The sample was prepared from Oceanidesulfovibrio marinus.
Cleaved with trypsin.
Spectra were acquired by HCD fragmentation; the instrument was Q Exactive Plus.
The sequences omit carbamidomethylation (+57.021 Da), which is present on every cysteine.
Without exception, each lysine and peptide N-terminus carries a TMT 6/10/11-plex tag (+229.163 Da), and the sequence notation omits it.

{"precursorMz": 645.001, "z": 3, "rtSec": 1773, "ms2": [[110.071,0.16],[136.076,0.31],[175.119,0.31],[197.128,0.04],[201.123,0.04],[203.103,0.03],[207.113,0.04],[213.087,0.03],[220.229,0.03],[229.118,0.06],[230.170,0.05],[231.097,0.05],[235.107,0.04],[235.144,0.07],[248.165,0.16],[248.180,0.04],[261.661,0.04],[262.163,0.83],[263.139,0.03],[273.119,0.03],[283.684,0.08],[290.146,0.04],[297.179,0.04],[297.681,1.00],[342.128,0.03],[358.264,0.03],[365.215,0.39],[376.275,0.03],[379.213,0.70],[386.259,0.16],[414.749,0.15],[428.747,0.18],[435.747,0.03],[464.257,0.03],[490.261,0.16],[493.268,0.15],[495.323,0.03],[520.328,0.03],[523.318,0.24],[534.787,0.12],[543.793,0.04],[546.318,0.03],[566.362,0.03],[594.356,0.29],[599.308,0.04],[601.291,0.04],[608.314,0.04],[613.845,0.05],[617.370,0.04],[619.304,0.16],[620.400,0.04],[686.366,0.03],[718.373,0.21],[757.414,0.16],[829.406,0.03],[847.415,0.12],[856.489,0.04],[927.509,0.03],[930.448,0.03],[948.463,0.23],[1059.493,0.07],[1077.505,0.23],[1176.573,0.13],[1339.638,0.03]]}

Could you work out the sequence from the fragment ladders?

Taking the precursor at m/z 645.001 with its charge of 3+, we get a neutral mass of 1931.981 Da.

The y series is read from the C-terminus and starts from water plus a proton (19.018):
y1 175.119: +156.101 = R
y2 290.146: +115.027 = D
y4 490.261: +200.115 = a gap that could be L/I + S, or T + V
y5 619.304: +129.043 = E
y6 718.373: +99.069 = V
y7 847.415: +129.042 = E
y8 948.463: +101.048 = T
y9 1077.505: +129.042 = E
y10 1176.573: +99.068 = V
y11 1339.638: +163.065 = Y
Gap between the last y ion and the whole peptide (MH+): 593.35 = a gap (residues unknown)

With a proton (1.007) as the starting point, the b ladder from the N-terminus reads:
b 386.259: +385.252 = a gap that could be R, or G + V, after taking off the terminal +229.16
b 523.318: +137.059 = H
b 594.356: +71.038 = A
b 757.414: +163.058 = Y
b 856.489: +99.075 = V

That gives [gap 385.252]HAYVETEVE[gap 200.115]DR; these steps do not settle the rest.

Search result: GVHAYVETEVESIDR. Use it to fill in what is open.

- [+229.1629]-GV: calculated 385.253, observed 385.252
- SI: calculated 200.116, observed 200.115
Its calculated mass is 1931.979 Da, and the precursor gives 1931.981.

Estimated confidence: firm
Peaks accounted for: 110.071 imm H, 136.076 imm Y, 175.119 y1, 201.123 int. SI, 203.103 int. ET-CO, 207.113 int. AY-CO, 213.087 int. ET-H2O, 229.118 int. VE, 230.170 whole tag, 231.097 int. ET, 235.107 int. AY, 235.144 int. YV-CO, 262.163 b3²⁺, 263.139 int. YV, 273.119 y2-NH3, 290.146 y2, 297.681 b4²⁺, 358.264 a2, 379.213 b5²⁺, 386.259 b2, 428.747 b6²⁺, 490.261 y4, 493.268 b7²⁺, 495.323 a3, 523.318 b3, 534.787 b8-H2O²⁺, 543.793 b8²⁺, 566.362 a4, 594.356 b4, 599.308 b9-H2O²⁺, 601.291 y5-H2O, 608.314 b9²⁺, 619.304 y5, 718.373 y6, 757.414 b5, 829.406 y7-H2O, 847.415 y7, 856.489 b6, 930.448 y8-H2O, 948.463 y8, 1059.493 y9-H2O, 1077.505 y9, 1176.573 y10, 1339.638 y11